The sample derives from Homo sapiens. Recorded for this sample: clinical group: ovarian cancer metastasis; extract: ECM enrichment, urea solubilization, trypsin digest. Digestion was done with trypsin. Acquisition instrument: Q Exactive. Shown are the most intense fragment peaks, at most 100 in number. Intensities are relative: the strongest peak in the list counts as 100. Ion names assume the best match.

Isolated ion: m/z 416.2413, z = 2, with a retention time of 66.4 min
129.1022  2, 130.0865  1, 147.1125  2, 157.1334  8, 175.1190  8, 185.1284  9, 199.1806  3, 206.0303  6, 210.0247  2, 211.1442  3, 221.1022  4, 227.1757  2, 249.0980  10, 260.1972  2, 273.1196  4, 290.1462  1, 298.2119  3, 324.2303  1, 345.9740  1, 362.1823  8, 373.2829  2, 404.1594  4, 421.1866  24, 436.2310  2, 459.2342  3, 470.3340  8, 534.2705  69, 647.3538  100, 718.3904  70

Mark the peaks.
157.1334 a2, 175.1190 y1, 185.1284 b2, 199.1806 internal-IL-CO, 227.1757 internal-IL, 273.1196 y2-NH3, 290.1462 y2, 298.2119 b3, 404.1594 y3-NH3, 421.1866 y3, 534.2705 y4, 647.3538 y5, 718.3904 y6

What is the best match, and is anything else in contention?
{"LAILMDR": 0.99}